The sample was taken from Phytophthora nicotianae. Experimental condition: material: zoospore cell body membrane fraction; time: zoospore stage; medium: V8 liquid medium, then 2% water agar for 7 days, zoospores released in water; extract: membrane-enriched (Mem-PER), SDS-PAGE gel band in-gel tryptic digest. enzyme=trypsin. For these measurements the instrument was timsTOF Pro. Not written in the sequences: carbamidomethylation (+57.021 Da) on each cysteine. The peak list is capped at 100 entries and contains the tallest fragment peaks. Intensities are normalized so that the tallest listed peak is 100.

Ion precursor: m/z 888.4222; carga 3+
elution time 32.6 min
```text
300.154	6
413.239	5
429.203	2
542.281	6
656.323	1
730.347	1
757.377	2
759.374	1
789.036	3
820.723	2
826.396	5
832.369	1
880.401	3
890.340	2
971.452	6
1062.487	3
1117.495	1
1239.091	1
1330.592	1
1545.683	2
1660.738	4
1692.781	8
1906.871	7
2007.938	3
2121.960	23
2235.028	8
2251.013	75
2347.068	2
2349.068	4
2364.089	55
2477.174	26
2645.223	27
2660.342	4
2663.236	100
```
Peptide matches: {"DALLENTFVDSETKEPDFYNTSK": "99%"}
Modifications: none
Chemical formula: C117H175N27O44
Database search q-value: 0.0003
Observed mass: 2662.245 Da
Residues whose order the peaks leave open: D1-A2, S11-E15, P16-D17, F18-K23
Fragment ions:
y6	759.374
y8	971.452
y13	1545.683
y14	1660.738
y15²⁺	880.401
y16	1906.871
y17	2007.938
y18	2121.960
y19	2251.013
y20	2364.089
y21	2477.174
y21²⁺	1239.091
y21³⁺	826.396
b3	300.154
b4	413.239
b5	542.281
b6	656.323
b7	757.377
b15	1692.781
y19-NH3²⁺	1117.495
y20-NH3	2347.068
precursor	2663.236